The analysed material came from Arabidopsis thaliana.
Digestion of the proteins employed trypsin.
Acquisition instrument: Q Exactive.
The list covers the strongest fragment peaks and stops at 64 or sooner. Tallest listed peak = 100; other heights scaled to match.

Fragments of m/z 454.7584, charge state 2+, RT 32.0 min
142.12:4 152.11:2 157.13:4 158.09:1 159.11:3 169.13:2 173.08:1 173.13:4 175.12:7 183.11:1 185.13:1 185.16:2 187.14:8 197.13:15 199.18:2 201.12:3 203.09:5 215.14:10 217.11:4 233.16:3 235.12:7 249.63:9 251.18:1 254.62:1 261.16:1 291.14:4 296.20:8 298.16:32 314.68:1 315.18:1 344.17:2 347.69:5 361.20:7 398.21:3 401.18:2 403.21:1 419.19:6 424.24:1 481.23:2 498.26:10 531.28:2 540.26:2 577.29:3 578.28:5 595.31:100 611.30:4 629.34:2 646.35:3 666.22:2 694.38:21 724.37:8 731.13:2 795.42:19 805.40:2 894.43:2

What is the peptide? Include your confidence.
#1 LTVPHWR (prob. 0.99)

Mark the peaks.
y1-NH3 158.09
int. TV-CO 173.13
y1 175.12
int. TV-H2O 183.11
a2 187.14
b2-H2O 197.13
int. TV 201.12
b2 215.14
int. PH 235.12
b3-H2O 296.20
y4²⁺ 298.16
y2-NH3 344.17
y5²⁺ 347.69
y2 361.20
y6²⁺ 398.21
y3-NH3 481.23
y3 498.26
y4-H2O 577.29
y4-NH3 578.28
y4 595.31
y5 694.38
y6 795.42

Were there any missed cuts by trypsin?
Missed sites: 0.

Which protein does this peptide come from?
Bms1-type G domain-containing protein (AN1_LOCUS3667, A0A654EGI8), residues 242 to 248 (shared; other genes: 3).